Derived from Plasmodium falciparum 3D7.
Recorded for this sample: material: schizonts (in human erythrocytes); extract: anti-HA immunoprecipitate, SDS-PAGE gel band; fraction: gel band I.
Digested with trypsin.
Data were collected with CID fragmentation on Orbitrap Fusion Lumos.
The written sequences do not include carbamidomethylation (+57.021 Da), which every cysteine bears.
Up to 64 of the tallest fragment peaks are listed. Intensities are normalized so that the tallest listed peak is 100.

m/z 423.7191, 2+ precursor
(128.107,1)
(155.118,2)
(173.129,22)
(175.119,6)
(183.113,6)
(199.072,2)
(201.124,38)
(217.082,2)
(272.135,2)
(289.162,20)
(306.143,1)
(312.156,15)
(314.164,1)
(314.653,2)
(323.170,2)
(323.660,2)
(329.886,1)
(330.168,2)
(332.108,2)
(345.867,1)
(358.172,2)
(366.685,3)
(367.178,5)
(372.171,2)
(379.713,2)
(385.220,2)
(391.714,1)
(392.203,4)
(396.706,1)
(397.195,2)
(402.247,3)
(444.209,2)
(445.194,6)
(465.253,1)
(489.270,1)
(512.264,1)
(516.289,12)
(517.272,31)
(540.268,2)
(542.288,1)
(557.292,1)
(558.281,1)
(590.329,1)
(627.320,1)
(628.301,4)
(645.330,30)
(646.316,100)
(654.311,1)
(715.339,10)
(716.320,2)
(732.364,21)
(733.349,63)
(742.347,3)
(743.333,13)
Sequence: ISEN(+0.98)LNR
Est. probability: 99%
Molecular formula: C34H59N11O14 | Cleavages seen: 6 of 6 | Protein's organism: Plasmodium falciparum | Precursor neutral mass: 845.424 Da | Order taken from the database: none
Peak labels:
(128.107,1) ?
(155.118,2) ?
(173.129,22) a(2)
(175.119,6) y(1)
(183.113,6) b(2)-H2O
(199.072,2) SE-H2O internal
(201.124,38) b(2)
(217.082,2) SE internal
(272.135,2) y(2)-NH3
(289.162,20) y(2)
(306.143,1) ?
(312.156,15) b(3)-H2O
(314.164,1) ?
(314.653,2) y(5)-H2O++
(323.170,2) ?
(323.660,2) y(5)++
(329.886,1) ?
(330.168,2) b(3)
(332.108,2) SEN(+0.98) internal
(345.867,1) ?
(358.172,2) y(6)-H2O++
(366.685,3) ?
(367.178,5) y(6)++
(372.171,2) ?
(379.713,2) ?
(385.220,2) y(3)-NH3
(391.714,1) ?
(392.203,4) ?
(396.706,1) ?
(397.195,2) ?
(402.247,3) y(3)
(444.209,2) ?
(445.194,6) b(4)
(465.253,1) ?
(489.270,1) ?
(512.264,1) ?
(516.289,12) ?
(517.272,31) y(4)
(540.268,2) b(5)-H2O
(542.288,1) ?
(557.292,1) ?
(558.281,1) b(5)
(590.329,1) ?
(627.320,1) ?
(628.301,4) y(5)-H2O
(645.330,30) ?
(646.316,100) y(5)
(654.311,1) b(6)-H2O
(715.339,10) y(6)-H2O
(716.320,2) y(6)-NH3
(732.364,21) ?
(733.349,63) y(6)
(742.347,3) ?
(743.333,13) ?